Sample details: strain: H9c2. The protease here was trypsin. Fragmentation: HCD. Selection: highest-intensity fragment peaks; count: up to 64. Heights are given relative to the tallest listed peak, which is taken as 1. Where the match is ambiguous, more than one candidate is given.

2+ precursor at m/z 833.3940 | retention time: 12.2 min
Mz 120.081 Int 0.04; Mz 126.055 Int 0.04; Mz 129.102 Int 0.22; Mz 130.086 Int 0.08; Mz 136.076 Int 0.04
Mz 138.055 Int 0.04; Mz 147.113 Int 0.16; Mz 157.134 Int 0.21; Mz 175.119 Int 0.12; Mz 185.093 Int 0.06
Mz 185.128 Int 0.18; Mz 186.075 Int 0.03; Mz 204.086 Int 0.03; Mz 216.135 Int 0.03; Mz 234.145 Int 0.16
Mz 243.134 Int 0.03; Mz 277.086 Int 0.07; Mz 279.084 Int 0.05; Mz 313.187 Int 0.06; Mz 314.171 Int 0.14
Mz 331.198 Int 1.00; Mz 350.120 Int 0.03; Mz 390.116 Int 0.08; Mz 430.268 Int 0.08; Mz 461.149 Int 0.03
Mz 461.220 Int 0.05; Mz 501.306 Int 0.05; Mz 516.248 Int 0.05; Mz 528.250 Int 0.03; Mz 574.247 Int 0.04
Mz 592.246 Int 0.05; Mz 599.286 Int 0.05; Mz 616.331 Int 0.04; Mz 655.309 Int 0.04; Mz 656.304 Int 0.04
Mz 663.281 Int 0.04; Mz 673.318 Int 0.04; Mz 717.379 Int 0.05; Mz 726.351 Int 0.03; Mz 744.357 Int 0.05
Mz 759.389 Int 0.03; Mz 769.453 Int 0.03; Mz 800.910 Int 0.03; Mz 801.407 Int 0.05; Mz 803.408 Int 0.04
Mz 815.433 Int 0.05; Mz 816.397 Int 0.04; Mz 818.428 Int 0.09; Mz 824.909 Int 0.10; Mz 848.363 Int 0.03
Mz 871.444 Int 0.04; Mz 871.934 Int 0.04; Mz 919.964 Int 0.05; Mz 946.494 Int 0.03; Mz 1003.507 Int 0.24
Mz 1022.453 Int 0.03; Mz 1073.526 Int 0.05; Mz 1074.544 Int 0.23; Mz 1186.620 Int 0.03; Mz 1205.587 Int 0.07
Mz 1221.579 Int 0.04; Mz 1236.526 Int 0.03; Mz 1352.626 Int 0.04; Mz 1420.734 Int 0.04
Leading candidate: ALEMM(ox)AGQTTDAVPSK
Confidence: toss-up, 55%
Alternative assignments: ALEM(ox)MAGQTTDAVPSK [toss-up, 45%]
Observed mass: 1664.773 Da
Peak labels for the leading candidate:
129.102: y1-H2O
130.086: y1-NH3
147.113: y1
157.134: a2
185.093: internal PS
185.128: b2
216.135: y2-H2O
234.145: y2
243.134: internal LE
279.084: internal MM(ox)
313.187: y3-H2O
314.171: b3
331.198: y3
350.120: internal MM(ox)A
430.268: y4
501.306: y5
528.250: b5-CH4SO
592.246: b5
599.286: b6-CH4SO
616.331: y6
656.304: b7-CH4SO
663.281: b6
717.379: y7
801.407: y8-NH3
818.428: y8
848.363: b8
946.494: y9
1003.507: y10
1074.544: y11
1221.579: y12
1236.526: b12
1352.626: y13